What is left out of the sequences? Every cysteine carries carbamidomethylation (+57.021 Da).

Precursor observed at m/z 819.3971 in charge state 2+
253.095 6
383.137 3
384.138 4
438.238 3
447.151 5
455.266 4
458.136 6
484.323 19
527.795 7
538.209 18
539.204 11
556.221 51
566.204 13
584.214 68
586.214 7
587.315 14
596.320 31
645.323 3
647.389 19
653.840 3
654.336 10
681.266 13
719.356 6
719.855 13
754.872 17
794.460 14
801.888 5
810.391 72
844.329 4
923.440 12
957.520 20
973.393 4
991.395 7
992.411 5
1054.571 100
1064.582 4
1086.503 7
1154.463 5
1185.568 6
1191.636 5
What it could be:
#1 EAMDHPYFYPIVR: very high
Modifications: none; Chemical formula: C77H108N18O20S; Calculated monoisotopic mass: 1636.7708 Da; Matched intensity: 79%; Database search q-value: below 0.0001
Explained peaks: 253.095 -> int DH; 447.151 -> b4; 484.323 -> y4; 527.795 -> y8(2+); 556.221 -> a5; 566.204 -> b5-H2O; 584.214 -> b5; 596.320 -> y9(2+); 645.323 -> y10-NH3(2+); 647.389 -> y5; 653.840 -> y10(2+); 681.266 -> b6; 719.356 -> y11(2+); 754.872 -> y12(2+); 794.460 -> y6; 810.391 -> p-H2O(2+); 844.329 -> b7; 957.520 -> y7; 973.393 -> b8-H2O; 991.395 -> b8; 1054.571 -> y8; 1154.463 -> b9; 1191.636 -> y9

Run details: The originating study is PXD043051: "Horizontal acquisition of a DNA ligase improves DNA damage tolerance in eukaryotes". Taxon: Adineta vaga. Sample details: material: whole animal soluble protein extract. Protease for the digest: trypsin. The instrument used was timsTOF Pro.